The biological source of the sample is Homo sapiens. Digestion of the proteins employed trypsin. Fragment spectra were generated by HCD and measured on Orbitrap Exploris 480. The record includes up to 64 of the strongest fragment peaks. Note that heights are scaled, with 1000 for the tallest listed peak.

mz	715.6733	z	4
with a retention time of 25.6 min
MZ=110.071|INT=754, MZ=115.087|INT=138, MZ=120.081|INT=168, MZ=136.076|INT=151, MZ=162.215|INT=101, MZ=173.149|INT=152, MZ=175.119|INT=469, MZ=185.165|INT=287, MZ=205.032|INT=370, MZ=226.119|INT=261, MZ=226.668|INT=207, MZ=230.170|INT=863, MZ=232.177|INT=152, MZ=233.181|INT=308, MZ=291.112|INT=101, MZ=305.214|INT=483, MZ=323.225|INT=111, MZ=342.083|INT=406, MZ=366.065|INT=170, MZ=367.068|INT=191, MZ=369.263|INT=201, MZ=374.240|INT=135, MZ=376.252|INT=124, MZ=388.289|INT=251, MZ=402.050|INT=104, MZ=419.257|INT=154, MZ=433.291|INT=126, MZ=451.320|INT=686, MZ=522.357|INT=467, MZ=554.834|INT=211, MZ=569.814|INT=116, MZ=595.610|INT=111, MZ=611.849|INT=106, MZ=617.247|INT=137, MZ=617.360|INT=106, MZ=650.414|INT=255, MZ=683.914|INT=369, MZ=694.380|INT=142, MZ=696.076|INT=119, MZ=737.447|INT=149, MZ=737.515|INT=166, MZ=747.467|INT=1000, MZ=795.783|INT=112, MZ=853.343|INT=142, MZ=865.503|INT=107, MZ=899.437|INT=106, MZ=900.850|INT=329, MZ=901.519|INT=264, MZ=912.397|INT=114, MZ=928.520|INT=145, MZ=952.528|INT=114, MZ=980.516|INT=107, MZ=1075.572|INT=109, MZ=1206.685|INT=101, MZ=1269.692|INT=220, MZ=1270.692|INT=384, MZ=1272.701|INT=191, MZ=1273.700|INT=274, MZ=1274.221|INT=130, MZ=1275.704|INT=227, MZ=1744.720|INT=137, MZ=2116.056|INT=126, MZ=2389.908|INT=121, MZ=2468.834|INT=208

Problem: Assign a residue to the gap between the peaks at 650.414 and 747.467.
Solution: The interval measures 97.053 and matches proline (P), residue mass 97.053.

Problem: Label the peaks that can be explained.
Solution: y1 = 451.320, y2 = 522.357, y3 = 650.414, y4 = 747.467, y4^2 = 374.240, b1 = 737.515, b1^2 = 369.263, b2^2 = 433.291, b4^2 = 554.834, b6-NH3^2 = 617.360, tag ion = 305.214

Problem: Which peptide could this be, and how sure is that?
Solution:
  (+304.21)-K(+304.21)QNEAAK(+304.21)EAETPQAK(+304.21) | 0.99